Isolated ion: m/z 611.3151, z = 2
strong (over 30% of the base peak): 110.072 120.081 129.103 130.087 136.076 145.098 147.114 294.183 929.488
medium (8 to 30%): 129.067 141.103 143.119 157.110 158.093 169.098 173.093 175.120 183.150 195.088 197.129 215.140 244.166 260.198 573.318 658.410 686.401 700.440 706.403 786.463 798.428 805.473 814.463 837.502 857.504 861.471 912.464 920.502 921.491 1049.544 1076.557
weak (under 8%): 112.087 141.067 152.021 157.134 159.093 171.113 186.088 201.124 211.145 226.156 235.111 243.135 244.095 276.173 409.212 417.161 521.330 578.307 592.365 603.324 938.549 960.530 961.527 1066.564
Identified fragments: 147.114 y1 +K, 592.365 y5, 706.403 y6 +N, 805.473 y7 +V, 920.502 y8 +D, 1049.544 y9 +E, 173.093 b2 +TA, 417.161 b4 +ED, 129.103 y1-H2O, 130.087 y1-NH3, 145.098 a2, 112.087 Imm-R-NH3, 120.081 Imm-F
Suggested sequence: TAEDVNAAFRK (confidence 0.98)
Modifications: none; Elemental formula: C52H84N16O18; Calculated monoisotopic mass: 1220.6149 Da; Intensity explained: 38%; Bonds covered: 6 of 10; Termini: one end was not made by the enzyme; Order not shown by the fragments: T1-A2, A7-R10

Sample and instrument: Digestion: trypsin. Peptide fragmentation: HCD.